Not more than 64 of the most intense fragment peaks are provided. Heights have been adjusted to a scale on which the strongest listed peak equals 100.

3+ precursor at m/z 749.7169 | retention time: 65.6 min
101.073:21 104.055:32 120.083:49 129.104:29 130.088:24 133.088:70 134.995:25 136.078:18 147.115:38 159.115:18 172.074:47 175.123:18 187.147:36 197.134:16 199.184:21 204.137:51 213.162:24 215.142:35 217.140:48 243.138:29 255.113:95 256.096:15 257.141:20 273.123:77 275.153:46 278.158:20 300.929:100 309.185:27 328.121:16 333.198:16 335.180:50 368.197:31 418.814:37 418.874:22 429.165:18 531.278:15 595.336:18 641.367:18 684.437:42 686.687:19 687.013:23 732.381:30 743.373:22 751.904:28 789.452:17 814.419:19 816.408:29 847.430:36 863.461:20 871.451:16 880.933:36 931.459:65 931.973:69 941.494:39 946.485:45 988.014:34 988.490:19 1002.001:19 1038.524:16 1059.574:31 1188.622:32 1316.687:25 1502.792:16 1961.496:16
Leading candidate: NGTLTEESVQEIVDHFIM(cam)K, probability 0.50; else NGTLTEESVQEIVDH(cam)FIMK, probability 0.20
Same sequence; the site is what is uncertain.
Interpreted peaks for the first candidate:
147.115 → y1
335.180 → y2
595.336 → y4
732.381 → y5
847.430 → y6
946.485 → y7
1059.574 → y8
1188.622 → y9
1316.687 → y10
1502.792 → y12
751.904 → y12(2+)
816.408 → y13(2+)
880.933 → y14(2+)
931.459 → y15(2+)
988.014 → y16(2+)
1038.524 → y17(2+)
172.074 → b2
273.123 → b3
129.104 → y1-H2O
130.088 → y1-NH3
743.373 → y12-NH3(2+)
255.113 → b3-H2O
256.096 → b3-NH3
368.197 → b4-H2O
187.147 → TL-CO internal
213.162 → IV internal
215.142 → TL internal
243.138 → EI internal
101.073 → imm(Q)
104.055 → imm(M)
120.083 → imm(F)

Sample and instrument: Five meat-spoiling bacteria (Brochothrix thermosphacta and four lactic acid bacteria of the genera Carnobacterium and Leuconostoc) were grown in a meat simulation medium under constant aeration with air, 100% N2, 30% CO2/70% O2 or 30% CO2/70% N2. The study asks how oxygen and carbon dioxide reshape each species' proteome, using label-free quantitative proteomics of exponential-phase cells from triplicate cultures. Experimental condition: material: bacterial cells; medium: meat simulation medium; time: exponential growth phase. Peptides were generated by digestion with trypsin. For these measurements the instrument was Q Exactive HF-X and fragmentation was done by HCD.